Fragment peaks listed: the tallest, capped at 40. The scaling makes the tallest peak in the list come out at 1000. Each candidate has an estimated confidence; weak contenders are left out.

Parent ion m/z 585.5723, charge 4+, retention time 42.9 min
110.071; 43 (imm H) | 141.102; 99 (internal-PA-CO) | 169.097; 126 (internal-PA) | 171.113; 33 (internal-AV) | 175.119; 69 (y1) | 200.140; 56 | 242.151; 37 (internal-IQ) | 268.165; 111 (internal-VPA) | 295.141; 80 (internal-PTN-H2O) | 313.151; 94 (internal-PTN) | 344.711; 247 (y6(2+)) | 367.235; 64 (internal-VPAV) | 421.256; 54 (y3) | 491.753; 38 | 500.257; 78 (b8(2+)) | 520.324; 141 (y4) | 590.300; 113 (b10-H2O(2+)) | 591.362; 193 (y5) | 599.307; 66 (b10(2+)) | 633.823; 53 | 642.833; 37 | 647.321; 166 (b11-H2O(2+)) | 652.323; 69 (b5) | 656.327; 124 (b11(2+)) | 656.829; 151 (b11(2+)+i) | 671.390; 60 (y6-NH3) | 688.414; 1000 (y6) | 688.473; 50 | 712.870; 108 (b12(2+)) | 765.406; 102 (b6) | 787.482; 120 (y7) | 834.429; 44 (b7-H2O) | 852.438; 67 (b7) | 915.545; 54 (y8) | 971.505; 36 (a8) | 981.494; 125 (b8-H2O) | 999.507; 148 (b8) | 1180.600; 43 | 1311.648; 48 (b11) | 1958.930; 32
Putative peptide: ITHYHLSFPTNIQVPAVVFR
Confidence: almost certain
Mods: none | Formula: C111H167N29O27 | Monoisotopic mass: 2338.2586 Da | Precursor mass error: +0.6 ppm | Matched intensity: 93% | Backbone bonds with an ion: 13 of 19 | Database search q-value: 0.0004 | Order not fixed by the main ion series: I1-H5, P9-T10, V18-F19

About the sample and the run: The protein sample was treated with trypsin for digestion. Measurements were performed with Q Exactive as the instrument.